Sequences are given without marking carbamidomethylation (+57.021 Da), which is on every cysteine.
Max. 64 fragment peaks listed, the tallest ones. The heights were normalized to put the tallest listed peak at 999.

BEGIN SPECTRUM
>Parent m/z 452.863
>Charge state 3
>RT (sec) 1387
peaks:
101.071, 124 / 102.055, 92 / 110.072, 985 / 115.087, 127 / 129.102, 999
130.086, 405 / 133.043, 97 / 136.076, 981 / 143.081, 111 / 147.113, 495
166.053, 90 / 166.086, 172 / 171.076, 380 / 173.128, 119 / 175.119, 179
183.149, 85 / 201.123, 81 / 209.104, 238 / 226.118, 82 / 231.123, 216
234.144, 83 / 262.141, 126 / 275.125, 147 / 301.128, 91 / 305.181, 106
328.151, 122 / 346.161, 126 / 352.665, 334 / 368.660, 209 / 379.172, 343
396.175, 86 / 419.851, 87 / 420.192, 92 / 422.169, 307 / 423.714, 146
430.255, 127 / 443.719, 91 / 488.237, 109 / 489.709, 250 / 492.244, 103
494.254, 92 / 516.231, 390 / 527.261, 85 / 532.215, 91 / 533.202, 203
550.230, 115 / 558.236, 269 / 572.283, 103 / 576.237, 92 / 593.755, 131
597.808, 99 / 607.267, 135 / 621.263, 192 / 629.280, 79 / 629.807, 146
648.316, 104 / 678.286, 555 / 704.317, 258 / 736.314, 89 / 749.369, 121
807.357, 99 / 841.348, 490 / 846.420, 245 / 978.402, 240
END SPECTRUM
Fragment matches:
* 147.11 = y1
* 262.14 = y2
* 422.17 = y3
* 550.23 = y4
* 621.26 = y5
* 678.29 = y6
* 841.35 = y7
* 978.40 = y8
* 489.71 = y8++
* 558.24 = y9++
* 593.76 = y10++
* 396.18 = y10+++
* 629.28 = y11++
* 419.85 = y11+++
* 171.08 = b2
* 379.17 = b4
* 516.23 = b5
* 736.31 = b7
* 368.66 = b7++
* 807.36 = b8
* 129.10 = y1-H2O
* 130.09 = y1-NH3
* 532.22 = y4-H2O
* 533.20 = y4-NH3
* 143.08 = a2
* 488.24 = a5
* 209.10 = int(AH)
* 275.13 = int(HH)
* 301.13 = int(HY)
* 346.16 = int(AHH)
* 101.07 = Imm-Q
* 110.07 = Imm-H
* 133.04 = Imm-C(cam)
* 136.08 = Imm-Y
Top hit: (+27.99)-AAAHHYGAQCDK [strong, 90%]
Formula: C56H81N19O19S; Monoisotopic mass: 1355.5677 Da; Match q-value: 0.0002; From protein: NADH dehydrogenase [ubiquinone] 1 alpha subcomplex subunit 8 (Ndufa8, Q9DCJ5); Location: 27-38; Neutral mass: 1355.567 Da; Order not fixed by the main ion series: none

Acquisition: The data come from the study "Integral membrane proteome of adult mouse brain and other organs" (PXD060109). The biological material was derived from Mus musculus. Sample conditions: genotype: wild type; material: skeletal muscle; extract: integral membrane fraction (carbonate-extracted); time: adult. Digested with trypsin.